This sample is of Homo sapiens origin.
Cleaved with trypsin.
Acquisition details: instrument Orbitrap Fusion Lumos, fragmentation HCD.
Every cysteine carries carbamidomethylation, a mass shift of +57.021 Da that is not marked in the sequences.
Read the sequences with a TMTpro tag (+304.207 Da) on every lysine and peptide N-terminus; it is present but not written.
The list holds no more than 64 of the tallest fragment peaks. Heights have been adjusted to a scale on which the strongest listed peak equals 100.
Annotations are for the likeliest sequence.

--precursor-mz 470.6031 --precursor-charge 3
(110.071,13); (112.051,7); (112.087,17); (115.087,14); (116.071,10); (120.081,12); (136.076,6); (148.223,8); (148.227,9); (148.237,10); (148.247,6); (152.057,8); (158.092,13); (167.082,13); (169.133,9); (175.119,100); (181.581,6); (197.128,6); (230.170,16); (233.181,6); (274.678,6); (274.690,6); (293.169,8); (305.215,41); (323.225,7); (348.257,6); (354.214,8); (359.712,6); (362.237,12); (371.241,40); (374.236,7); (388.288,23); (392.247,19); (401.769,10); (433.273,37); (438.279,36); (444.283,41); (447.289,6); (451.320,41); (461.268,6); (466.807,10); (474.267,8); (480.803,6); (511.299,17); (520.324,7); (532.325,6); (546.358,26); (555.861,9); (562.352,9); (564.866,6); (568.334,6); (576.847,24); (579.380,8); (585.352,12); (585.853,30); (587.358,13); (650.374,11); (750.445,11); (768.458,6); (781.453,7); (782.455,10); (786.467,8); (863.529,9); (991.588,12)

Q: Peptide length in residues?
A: 10 residues in total.

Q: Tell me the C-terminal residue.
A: R (arginine).

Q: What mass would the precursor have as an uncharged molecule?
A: Mass (neutral) 1408.787 Da, computed as (m/z − 1.00728) × 3.

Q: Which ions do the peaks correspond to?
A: y1+ at 175.12, y3+ at 371.24, b1+ at 362.24, b2+ at 433.27, b3+ at 546.36, y1-NH3+ at 158.09, y3-NH3+ at 354.21, y5-H3PO4+ at 511.30, imm. R-NH3 at 112.09, intact tag at 305.22

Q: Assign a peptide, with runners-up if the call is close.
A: GALVRGT(ph)PVR
Confidence: near certain, 99%

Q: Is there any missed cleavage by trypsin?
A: Yes: after R5 (1 in all).

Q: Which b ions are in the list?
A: b1, b2 and b3.

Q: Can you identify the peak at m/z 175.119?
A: Peak m/z 175.119 -> y1+: the last residue (R), charge 1+.